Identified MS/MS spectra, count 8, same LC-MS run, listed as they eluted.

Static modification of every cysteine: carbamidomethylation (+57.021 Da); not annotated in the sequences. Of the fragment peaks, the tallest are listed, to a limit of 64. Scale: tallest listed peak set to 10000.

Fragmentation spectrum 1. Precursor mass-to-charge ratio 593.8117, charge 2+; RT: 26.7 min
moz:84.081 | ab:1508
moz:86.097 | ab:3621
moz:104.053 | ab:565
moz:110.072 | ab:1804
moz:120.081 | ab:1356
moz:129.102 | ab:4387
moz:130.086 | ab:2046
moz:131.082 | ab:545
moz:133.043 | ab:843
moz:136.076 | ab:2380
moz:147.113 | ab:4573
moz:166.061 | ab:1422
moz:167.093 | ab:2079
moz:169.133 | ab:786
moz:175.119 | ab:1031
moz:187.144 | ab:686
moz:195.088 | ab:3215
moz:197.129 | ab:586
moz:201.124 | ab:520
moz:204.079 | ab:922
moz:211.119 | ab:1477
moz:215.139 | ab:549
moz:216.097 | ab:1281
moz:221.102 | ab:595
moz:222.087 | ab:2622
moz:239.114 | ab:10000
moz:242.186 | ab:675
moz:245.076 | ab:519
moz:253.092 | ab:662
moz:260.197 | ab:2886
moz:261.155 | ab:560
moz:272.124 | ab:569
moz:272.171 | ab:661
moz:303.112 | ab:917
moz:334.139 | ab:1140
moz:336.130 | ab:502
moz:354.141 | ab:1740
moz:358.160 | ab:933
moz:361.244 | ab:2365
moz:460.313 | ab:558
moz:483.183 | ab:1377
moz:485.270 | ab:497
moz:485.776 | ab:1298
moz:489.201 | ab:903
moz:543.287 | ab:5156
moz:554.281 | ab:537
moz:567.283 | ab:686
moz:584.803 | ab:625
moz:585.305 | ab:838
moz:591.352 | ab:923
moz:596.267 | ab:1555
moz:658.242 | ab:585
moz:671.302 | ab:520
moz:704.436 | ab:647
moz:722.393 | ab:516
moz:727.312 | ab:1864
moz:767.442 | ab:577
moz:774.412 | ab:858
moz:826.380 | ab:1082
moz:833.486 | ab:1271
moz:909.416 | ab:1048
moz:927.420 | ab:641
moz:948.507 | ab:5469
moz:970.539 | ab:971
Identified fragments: 147.11 (y1); 260.20 (y2); 361.24 (y3); 460.31 (y4); 591.35 (y5); 704.44 (y6); 833.49 (y7); 948.51 (y8); 543.29 (y9^2); 239.11 (b2); 354.14 (b3); 483.18 (b4); 596.27 (b5); 727.31 (b6); 826.38 (b7); 927.42 (b8); 129.10 (y1-18); 130.09 (y1-17); 242.19 (y2-18); 221.10 (b2-18); 336.13 (b3-18); 909.42 (b8-18); 211.12 (a2); 584.80 (precursor-18^2); 187.14 (TL-28 internal); 197.13 (TL-18 internal); 201.12 (VT internal); 215.14 (TL internal); 245.08 (DE internal); 253.09 (HD internal); 358.16 (DEI internal); 489.20 (DEIM internal); 84.08 (K-17 immonium); 86.10 (L/I immonium); 104.05 (M immonium); 110.07 (H immonium); 585.31 (precursor-18^2 isotope)
Interpretation: THDEIMVTLK (confidence 0.99)

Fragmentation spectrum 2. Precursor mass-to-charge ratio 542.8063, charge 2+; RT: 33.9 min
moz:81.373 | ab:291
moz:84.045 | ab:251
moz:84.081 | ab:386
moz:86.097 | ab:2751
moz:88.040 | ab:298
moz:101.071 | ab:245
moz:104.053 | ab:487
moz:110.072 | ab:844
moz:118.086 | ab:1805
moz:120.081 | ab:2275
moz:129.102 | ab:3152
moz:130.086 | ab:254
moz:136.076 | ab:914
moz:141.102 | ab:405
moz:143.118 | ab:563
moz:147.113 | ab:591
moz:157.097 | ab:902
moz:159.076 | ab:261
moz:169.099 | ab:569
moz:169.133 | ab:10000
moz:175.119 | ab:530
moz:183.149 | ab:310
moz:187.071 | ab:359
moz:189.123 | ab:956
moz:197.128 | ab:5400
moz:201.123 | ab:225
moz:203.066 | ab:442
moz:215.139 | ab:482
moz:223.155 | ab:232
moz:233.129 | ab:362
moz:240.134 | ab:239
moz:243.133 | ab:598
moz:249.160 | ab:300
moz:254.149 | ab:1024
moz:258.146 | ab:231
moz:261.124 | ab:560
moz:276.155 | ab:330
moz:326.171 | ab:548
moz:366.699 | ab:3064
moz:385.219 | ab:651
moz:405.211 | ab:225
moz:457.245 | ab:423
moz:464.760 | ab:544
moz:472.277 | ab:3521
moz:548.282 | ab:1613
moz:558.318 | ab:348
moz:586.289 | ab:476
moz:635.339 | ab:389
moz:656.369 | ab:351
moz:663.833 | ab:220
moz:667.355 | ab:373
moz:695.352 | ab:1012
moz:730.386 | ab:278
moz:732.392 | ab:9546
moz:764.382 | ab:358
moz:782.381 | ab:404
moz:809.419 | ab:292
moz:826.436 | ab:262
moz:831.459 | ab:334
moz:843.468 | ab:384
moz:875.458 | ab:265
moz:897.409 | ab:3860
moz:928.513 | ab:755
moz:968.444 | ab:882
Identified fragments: 147.11 (y1); 276.16 (y2); 472.28 (y4); 635.34 (y5); 732.39 (y6); 366.70 (y6^2); 831.46 (y7); 928.51 (y8); 464.76 (y8^2); 157.10 (b2); 254.15 (b3); 130.09 (y1-17); 258.15 (y2-18); 129.10 (a2); 326.17 (PVE internal); 457.25 (PVPY internal); 586.29 (PYPVE internal); 84.05 (E-18 immonium); 84.08 (K-17 immonium); 136.08 (Y immonium)
Interpretation: GVPVPYPVEK (confidence 0.99)

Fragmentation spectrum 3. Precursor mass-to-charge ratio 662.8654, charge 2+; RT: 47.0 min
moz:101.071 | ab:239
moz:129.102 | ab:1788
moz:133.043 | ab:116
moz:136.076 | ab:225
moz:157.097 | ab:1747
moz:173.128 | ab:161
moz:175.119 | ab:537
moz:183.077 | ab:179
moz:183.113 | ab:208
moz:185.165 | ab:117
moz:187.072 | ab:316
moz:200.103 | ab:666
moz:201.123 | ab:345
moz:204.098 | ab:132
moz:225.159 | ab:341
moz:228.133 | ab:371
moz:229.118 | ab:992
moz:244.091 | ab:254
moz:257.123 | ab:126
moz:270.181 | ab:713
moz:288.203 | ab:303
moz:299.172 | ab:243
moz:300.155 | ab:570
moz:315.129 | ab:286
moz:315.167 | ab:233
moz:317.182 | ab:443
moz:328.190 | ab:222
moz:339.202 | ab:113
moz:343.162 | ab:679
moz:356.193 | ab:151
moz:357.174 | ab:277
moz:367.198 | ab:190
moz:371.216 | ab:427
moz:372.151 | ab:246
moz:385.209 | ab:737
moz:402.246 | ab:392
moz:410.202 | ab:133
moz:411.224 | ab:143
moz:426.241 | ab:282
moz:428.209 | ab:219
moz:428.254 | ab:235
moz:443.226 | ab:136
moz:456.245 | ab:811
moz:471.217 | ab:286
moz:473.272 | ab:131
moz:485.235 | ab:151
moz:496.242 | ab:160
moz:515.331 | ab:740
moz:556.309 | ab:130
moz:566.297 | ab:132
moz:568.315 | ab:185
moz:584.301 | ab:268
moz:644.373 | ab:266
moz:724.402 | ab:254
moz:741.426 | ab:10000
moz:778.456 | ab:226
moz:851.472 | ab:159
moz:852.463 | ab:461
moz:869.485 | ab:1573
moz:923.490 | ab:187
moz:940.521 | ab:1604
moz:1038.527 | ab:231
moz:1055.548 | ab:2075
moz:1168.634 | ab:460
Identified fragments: 175.12 (y1); 288.20 (y2); 402.25 (y3); 515.33 (y4); 644.37 (y5); 741.43 (y6); 371.22 (y6^2); 869.49 (y7); 940.52 (y8); 1055.55 (y9); 1168.63 (y10); 157.10 (b2); 270.18 (b3); 385.21 (b4); 456.25 (b5); 584.30 (b6); 923.49 (b9); 724.40 (y6-17); 851.47 (y7-18); 852.46 (y7-17); 426.24 (y7-18^2); 1038.53 (y9-17); 367.20 (b4-18); 566.30 (b6-18); 129.10 (a2); 428.25 (a5); 556.31 (a6); 187.07 (DA internal); 200.10 (AQ internal); 201.12 (LD-28 internal); 228.13 (LN internal); 229.12 (LD internal); 300.16 (LDA internal); 315.13 (DAQ internal); 328.19 (VLD internal); 101.07 (Q immonium)
Interpretation: GVLDAQPELNIR (confidence 0.99)

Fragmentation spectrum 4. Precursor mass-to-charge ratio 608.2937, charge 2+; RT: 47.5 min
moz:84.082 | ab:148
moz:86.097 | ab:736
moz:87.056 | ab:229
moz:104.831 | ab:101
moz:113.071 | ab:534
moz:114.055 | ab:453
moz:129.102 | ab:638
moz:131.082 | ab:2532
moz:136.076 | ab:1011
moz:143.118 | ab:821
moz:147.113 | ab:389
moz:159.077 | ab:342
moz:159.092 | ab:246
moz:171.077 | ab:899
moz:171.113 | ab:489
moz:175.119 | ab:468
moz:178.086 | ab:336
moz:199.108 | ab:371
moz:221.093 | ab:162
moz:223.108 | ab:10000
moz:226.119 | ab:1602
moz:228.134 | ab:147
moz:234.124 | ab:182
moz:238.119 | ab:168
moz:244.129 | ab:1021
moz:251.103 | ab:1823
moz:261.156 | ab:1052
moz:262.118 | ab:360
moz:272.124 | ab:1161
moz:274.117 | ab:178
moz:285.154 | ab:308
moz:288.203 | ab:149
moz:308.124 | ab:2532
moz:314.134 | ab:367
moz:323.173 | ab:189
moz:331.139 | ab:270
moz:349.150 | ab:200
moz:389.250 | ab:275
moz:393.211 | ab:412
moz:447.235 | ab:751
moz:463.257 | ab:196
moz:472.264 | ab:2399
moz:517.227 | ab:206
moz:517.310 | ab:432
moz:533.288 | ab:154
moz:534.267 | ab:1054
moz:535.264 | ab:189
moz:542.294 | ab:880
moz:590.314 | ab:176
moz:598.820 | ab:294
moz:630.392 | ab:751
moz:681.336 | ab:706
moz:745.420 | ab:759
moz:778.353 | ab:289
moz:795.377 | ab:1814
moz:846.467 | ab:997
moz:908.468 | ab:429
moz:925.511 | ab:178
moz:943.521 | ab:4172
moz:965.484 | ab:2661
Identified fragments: 147.11 (y1); 261.16 (y2); 447.24 (y3); 534.27 (y4); 681.34 (y5); 795.38 (y6); 908.47 (y7); 965.48 (y8); 251.10 (b2); 308.12 (b3); 129.10 (y1-18); 244.13 (y2-17); 778.35 (y6-17); 223.11 (a2); 143.12 (GI-28 internal); 171.11 (GI internal); 221.09 (YG internal); 228.13 (IN internal); 234.12 (NF-28 internal); 262.12 (NF internal); 274.12 (SW internal); 285.15 (GIN internal); 331.14 (NFS-18 internal); 349.15 (NFS internal); 84.08 (K-17 immonium); 86.10 (L/I immonium); 87.06 (N immonium); 136.08 (Y immonium); 159.09 (W immonium)
Interpretation: SYGINFSWNK (confidence 0.99)

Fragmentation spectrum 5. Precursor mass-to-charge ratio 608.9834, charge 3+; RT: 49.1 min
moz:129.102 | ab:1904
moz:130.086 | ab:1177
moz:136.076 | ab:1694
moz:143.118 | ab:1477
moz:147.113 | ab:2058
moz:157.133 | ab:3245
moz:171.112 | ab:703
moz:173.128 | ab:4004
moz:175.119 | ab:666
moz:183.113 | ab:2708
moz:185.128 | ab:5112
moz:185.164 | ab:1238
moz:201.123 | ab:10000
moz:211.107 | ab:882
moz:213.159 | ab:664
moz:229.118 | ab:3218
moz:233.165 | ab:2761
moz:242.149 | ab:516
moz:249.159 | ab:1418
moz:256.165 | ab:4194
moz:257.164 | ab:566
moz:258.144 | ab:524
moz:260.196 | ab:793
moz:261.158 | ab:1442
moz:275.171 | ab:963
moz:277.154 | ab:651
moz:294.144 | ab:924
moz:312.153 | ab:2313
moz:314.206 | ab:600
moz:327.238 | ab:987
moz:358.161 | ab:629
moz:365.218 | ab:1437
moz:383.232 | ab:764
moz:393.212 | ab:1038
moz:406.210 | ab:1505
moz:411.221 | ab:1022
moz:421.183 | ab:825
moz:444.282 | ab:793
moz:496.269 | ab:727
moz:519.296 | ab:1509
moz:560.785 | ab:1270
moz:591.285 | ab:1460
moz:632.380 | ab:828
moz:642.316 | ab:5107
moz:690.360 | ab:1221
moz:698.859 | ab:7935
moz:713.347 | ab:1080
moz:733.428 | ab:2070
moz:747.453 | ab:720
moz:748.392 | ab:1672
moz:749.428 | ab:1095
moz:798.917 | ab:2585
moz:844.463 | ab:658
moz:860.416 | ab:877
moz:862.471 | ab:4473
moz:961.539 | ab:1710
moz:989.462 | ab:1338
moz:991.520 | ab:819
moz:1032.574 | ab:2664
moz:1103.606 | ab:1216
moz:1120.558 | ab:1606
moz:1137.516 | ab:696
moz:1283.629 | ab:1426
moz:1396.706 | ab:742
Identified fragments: 147.11 (y1); 260.20 (y2); 444.28 (y4); 747.45 (y6); 862.47 (y7); 991.52 (y8); 496.27 (y8^2); 1120.56 (y9); 560.79 (y9^2); 1283.63 (y10); 642.32 (y10^2); 1396.71 (y11); 698.86 (y11^2); 748.39 (y12^2); 798.92 (y13^2); 229.12 (b2); 129.10 (y1-18); 130.09 (y1-17); 844.46 (y7-18); 211.11 (b2-18); 312.15 (b3-18); 411.22 (b4-18); 201.12 (a2); 185.16 (VL-28 internal); 213.16 (VL internal); 249.16 (LY-28 internal); 277.15 (LY internal); 314.21 (TVL internal); 136.08 (Y immonium)
Interpretation: EVTVLYEEDRFPSLK (confidence 0.99)

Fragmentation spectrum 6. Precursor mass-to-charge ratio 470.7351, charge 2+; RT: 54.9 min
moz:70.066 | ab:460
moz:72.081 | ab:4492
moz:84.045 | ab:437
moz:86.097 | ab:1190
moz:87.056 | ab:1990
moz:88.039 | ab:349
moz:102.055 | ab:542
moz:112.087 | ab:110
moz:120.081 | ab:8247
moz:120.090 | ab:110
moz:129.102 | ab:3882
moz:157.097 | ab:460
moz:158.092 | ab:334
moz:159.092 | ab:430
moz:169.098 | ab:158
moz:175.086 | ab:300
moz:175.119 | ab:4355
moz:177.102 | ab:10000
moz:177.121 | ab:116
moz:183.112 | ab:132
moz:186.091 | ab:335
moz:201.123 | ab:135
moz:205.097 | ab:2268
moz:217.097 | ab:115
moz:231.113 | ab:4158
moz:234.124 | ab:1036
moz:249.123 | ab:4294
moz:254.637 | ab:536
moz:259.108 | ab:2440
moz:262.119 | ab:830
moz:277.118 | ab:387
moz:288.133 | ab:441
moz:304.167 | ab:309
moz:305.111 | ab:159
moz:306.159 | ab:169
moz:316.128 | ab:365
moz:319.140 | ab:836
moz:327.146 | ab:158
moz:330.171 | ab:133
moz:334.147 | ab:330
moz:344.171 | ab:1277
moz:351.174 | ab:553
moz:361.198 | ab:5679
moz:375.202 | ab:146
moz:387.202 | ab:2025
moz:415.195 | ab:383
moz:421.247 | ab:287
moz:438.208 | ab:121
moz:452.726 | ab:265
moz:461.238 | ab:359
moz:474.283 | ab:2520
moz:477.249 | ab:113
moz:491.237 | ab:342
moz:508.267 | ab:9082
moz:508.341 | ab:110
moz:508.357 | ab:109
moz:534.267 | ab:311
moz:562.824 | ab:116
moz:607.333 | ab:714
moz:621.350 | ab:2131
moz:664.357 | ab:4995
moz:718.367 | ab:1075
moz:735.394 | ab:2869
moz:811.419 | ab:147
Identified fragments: 175.12 (y1); 361.20 (y2); 508.27 (y3); 607.33 (y4); 304.17 (y4^2); 664.36 (y5); 811.42 (y6); 277.12 (b2); 158.09 (y1-17); 344.17 (y2-17); 491.24 (y3-17); 259.11 (b2-18); 316.13 (b3-18); 415.20 (b4-18); 102.06 (a1); 249.12 (a2); 129.10 (GV-28 internal); 157.10 (GV internal); 177.10 (FG-28 internal); 205.10 (FG internal); 72.08 (V immonium); 84.05 (E-18 immonium); 112.09 (R-17 immonium); 120.08 (F immonium); 159.09 (W immonium)
Interpretation: EFGVFWR (confidence 0.90)

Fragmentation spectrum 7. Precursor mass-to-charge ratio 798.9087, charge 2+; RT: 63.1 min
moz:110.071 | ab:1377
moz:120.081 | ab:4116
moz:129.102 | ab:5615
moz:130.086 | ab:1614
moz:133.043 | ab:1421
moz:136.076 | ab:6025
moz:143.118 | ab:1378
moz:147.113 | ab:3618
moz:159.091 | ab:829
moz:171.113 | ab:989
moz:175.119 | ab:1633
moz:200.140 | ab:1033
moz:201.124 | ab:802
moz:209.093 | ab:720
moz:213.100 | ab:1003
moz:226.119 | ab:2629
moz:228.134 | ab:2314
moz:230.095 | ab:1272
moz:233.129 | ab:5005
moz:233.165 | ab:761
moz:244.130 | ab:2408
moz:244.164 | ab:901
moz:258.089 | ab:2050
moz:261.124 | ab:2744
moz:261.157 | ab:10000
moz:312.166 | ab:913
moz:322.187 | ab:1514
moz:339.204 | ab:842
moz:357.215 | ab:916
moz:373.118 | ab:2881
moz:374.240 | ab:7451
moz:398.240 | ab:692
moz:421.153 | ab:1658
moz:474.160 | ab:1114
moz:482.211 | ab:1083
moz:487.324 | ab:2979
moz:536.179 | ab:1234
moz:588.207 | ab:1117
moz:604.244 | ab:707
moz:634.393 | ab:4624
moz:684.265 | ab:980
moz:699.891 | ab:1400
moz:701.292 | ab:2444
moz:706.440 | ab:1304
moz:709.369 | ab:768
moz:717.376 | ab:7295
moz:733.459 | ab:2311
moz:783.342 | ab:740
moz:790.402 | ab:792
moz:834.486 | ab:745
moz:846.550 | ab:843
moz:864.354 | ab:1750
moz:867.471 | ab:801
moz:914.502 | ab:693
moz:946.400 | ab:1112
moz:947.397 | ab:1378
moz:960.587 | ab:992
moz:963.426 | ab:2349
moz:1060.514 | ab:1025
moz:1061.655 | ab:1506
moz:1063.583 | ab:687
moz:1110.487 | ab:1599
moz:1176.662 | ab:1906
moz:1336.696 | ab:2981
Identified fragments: 147.11 (y1); 261.16 (y2); 374.24 (y3); 487.32 (y4); 634.39 (y5); 733.46 (y6); 846.55 (y7); 960.59 (y8); 1176.66 (y10); 1336.70 (y11); 717.38 (y12^2); 261.12 (b2); 421.15 (b3); 536.18 (b4); 864.35 (b7); 963.43 (b8); 1110.49 (b9); 129.10 (y1-18); 130.09 (y1-17); 244.13 (y2-17); 357.22 (y3-17); 946.40 (b8-17); 233.13 (a2); 790.40 (precursor-17^2); 200.14 (NL-28 internal); 228.13 (NL internal); 230.10 (PC-28 internal); 258.09 (PC internal); 373.12 (PCD internal); 588.21 (PCDTN internal); 701.29 (PCDTNL internal); 120.08 (F immonium); 133.04 (C(cam) immonium); 136.08 (Y immonium)
Interpretation: YPCDTNLVFILNK (confidence 0.99)

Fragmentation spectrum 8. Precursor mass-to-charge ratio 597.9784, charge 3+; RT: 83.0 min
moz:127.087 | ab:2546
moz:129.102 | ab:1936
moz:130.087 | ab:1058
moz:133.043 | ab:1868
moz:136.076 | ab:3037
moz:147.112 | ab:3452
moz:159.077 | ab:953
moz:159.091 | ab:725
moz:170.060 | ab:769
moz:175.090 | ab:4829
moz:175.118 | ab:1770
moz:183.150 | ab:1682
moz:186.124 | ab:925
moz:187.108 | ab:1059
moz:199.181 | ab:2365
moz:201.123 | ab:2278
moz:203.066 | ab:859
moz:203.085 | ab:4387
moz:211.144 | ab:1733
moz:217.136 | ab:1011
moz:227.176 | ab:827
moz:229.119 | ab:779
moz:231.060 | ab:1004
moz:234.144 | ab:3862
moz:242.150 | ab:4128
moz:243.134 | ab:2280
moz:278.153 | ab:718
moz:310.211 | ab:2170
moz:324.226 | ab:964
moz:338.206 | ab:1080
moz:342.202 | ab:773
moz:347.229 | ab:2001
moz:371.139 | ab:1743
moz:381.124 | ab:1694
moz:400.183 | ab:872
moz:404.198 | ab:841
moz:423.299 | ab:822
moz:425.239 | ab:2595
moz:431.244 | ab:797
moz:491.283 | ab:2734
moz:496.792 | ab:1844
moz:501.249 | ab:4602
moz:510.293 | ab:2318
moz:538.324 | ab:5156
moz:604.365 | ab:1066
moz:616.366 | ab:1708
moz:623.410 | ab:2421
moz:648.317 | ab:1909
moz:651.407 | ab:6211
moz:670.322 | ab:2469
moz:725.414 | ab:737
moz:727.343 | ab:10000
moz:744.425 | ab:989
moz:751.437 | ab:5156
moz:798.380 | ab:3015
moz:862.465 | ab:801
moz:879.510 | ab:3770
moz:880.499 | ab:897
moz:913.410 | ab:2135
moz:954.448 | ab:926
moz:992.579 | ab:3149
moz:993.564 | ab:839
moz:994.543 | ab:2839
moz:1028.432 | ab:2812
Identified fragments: 147.11 (y1); 234.14 (y2); 347.23 (y3); 510.29 (y4); 670.32 (y5); 727.34 (y6); 798.38 (y7); 913.41 (y8); 1028.43 (y9); 211.14 (b2); 324.23 (b3); 423.30 (b4); 538.32 (b5); 651.41 (b6); 879.51 (b8); 994.54 (b9); 129.10 (y1-18); 130.09 (y1-17); 183.15 (a2); 623.41 (a6); 199.18 (LL-28 internal); 201.12 (LS internal); 203.07 (DD-28 internal); 227.18 (LL internal); 229.12 (DL internal); 231.06 (DD internal); 310.21 (PIV internal); 342.20 (DLL internal); 381.12 (GCY internal); 425.24 (PIVD internal); 133.04 (C(cam) immonium); 136.08 (Y immonium)
Interpretation: LPIVDLLDDAGCYLSK (confidence 0.99)

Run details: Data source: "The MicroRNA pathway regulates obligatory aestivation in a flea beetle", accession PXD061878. The sample was prepared from Psylliodes chrysocephalus. Conditions of this sample: material: whole body, adult females (pool of 4). The enzyme used for digestion was trypsin. Acquired on Q Exactive with HCD.